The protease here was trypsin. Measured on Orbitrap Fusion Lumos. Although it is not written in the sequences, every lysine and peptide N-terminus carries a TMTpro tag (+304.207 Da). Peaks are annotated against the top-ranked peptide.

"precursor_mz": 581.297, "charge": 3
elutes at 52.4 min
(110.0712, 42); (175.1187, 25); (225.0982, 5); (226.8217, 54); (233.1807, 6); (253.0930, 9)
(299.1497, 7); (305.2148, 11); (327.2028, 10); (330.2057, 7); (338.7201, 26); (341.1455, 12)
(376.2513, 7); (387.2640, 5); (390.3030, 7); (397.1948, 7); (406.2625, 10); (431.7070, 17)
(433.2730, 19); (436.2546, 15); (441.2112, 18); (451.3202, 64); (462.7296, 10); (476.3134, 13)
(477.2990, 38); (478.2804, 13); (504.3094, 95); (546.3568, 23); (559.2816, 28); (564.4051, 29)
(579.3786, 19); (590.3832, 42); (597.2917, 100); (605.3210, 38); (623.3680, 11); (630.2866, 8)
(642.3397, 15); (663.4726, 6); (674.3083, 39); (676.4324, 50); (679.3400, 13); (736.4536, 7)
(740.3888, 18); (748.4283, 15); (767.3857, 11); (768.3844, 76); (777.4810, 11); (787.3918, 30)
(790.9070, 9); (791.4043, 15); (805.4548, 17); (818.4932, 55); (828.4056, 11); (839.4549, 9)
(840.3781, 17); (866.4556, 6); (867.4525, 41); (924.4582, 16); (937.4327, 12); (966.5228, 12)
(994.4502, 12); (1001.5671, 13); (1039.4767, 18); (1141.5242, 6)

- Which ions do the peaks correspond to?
  175.12 (y1); 597.29 (y5); 299.15 (y5(2+)); 840.38 (y8); 937.43 (y9); 994.45 (y10); 1141.52 (y11); 376.25 (b1); 433.27 (b2); 504.31 (b3); 748.43 (b5); 805.45 (b6); 476.31 (a3); 341.15 (internal PGAN(deam)); 110.07 (Imm-H); 305.21 (cleaved tag)

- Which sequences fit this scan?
  AGAPFGPGAN(deam)PMHGR
Chance of being right: 98%